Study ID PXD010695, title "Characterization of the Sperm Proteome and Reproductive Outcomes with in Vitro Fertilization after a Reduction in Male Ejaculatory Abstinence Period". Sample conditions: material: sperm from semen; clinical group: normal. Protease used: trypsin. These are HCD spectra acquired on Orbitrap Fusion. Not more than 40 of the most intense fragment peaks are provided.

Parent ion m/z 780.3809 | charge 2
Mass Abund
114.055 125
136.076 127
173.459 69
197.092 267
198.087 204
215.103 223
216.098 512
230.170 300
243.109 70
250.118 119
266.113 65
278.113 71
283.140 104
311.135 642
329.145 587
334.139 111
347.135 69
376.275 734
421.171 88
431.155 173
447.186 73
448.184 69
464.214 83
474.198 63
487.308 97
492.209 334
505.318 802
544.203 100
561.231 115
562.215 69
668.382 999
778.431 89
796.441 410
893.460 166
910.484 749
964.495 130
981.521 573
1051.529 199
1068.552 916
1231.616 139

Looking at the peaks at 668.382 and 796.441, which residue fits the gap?
Spacing 128.059 -> glutamine (Q), residue mass 128.059.

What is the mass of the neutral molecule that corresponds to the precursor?
By the relation M = (m/z − 1.00728) × 2, M is 1558.747 Da.

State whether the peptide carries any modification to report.
Yes, as follows: acetylation on the N-terminus and a TMT 6/10/11-plex tag on K11.

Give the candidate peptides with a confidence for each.
[+42.0106]-ATNYSANQYEK[+229.1629]
Probability correct: 0.99
Competing matches: none found

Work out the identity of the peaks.
y3+ = 668.38; y7+ = 1068.55; y2+ = 505.32; y5+ = 910.48; y1+ = 376.28; b3-H2O+ = 311.14; b3+ = 329.15; y6+ = 981.52; int. TN = 216.10; y4+ = 796.44; b4+ = 492.21; tag ion = 230.17; b2-H2O+ = 197.09; b2+ = 215.10; int. TN-H2O = 198.09; y7-NH3+ = 1051.53; y5-NH3+ = 893.46; y8+ = 1231.62; y6-NH3+ = 964.50; imm. Y = 136.08; b1+ = 114.06; int. NY-CO = 250.12; b5-H2O+ = 561.23; y2-H2O+ = 487.31; y4-H2O+ = 778.43; int. QYE = 421.17; a4+ = 464.21; int. NY = 278.11; int. NQ = 243.11; b5-NH3+ = 562.22; b4-H2O+ = 474.20